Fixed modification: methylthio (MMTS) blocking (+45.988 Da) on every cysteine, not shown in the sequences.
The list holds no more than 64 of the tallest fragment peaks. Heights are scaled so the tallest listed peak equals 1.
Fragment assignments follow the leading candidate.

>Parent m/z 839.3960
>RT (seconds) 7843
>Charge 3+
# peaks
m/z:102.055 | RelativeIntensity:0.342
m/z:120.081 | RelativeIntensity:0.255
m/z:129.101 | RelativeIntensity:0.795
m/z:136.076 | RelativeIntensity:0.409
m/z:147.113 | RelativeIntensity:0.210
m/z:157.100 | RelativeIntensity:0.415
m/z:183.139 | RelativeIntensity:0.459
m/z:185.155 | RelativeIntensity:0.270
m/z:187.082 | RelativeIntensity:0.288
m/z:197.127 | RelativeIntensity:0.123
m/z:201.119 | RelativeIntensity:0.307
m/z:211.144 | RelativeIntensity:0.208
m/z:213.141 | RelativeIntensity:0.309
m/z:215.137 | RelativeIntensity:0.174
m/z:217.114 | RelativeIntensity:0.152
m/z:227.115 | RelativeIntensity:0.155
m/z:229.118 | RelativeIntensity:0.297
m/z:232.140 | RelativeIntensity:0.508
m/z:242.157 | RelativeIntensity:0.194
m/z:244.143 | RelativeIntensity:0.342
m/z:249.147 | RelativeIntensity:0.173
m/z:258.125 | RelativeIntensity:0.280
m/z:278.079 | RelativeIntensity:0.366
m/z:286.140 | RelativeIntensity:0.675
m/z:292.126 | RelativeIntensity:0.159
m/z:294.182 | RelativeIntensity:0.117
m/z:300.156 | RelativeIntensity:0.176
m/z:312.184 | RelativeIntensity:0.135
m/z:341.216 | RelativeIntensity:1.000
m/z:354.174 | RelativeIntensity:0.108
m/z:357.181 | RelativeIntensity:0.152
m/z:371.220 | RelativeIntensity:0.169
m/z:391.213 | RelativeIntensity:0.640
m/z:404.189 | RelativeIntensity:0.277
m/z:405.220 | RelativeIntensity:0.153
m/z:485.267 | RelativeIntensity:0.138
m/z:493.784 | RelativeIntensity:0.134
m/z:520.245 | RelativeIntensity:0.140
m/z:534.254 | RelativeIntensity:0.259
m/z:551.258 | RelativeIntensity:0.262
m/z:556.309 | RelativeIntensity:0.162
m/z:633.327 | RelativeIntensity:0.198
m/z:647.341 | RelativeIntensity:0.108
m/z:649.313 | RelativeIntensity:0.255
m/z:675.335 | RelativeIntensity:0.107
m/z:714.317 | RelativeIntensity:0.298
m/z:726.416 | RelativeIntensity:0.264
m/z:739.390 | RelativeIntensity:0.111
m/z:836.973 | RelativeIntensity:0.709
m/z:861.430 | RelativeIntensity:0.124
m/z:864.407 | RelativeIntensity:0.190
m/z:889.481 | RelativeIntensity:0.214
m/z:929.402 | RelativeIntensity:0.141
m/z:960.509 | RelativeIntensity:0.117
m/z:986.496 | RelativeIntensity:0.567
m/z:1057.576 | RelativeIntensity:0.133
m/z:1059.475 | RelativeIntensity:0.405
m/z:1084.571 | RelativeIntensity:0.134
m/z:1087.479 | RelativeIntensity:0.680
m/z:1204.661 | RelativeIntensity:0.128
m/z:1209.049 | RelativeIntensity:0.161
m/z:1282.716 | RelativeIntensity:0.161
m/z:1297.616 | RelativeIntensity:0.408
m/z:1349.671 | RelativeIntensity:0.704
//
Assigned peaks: 147.113 [y1 +K], 341.216 [y3 +PP], 485.267 [y5 +GS], 556.309 [y6 +A], 726.416 [y8 +GL], 889.481 [y9 +Y], 960.509 [y10 +A], 1349.671 [y13 +PEY], 675.335 [y13 2+], 739.390 [y14 2+ +K], 864.407 [y16 2+ +TC], 1059.475 [y19 2+ +CQI], 1209.049 [y22 2+ +GEI], 286.140 [b3 +VGE], 129.101 [a2], 292.126 [int. AYG], 300.156 [int. GEI], 102.055 [imm E], 136.076 [imm Y]
Candidate peptides:
1) VGEICQITCKPEYAYGLAGSPPK | 0.99
Modifications: only the fixed ones | Mass error: +1.7 ppm | Bonds covered: 13 of 22 | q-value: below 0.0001 | Observed mass: 2515.166 Da

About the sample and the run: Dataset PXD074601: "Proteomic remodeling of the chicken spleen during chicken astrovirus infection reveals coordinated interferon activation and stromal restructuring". The biological material was derived from Gallus gallus. The sample: strain: specific-pathogen-free White Leghorn; material: spleen; time: 4 days post-infection. The protein sample was treated with trypsin for digestion. Instrument: Q Exactive.